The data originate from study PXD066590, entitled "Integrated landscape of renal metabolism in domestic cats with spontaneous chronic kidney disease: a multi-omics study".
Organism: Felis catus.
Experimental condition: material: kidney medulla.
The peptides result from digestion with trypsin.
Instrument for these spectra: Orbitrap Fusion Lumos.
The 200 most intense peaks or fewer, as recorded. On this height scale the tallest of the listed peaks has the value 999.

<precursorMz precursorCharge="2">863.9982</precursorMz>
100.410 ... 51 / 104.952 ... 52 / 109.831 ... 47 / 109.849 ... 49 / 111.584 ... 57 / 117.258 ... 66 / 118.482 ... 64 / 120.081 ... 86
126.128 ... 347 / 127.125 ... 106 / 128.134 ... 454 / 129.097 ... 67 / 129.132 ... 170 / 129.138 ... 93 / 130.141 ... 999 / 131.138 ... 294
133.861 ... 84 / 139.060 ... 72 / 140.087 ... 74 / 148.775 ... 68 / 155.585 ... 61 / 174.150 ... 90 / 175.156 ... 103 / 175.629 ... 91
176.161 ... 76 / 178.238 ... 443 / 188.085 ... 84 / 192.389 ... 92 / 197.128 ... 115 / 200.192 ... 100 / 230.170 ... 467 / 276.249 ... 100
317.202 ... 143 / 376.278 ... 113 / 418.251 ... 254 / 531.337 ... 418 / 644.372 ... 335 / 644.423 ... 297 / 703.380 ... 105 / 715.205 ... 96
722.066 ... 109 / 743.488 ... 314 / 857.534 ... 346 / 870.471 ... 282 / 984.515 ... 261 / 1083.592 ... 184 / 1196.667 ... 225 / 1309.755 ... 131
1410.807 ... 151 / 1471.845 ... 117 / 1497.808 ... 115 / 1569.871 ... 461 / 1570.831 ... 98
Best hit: [TMT6plex]-STLLVNPEGPTLTR (confidence 0.99)
Modified residues: a TMT 6/10/11-plex tag on the N-terminus
Precursor mass error: -0.5 ppm
Intensity explained: 65%
Bonds covered: 7 of 13
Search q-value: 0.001
Species: Felis catus
Neutral mass: 1725.982 Da
Termini: one end was not made by the enzyme
Peaks accounted for: 126.128 reporter | 127.125 reporter | 128.134 reporter | 129.132 reporter | 129.138 reporter | 130.141 reporter | 131.138 reporter | 230.170 tag ion | 317.202 b_1 | 418.251 b_2 | 531.337 b_3 | 644.372 y_6 | 644.423 b_4 | 743.488 b_5 | 857.534 b_6 | 870.471 y_8 | 984.515 y_9 | 1083.592 y_10 | 1196.667 y_11 | 1309.755 y_12 | 1410.807 y_13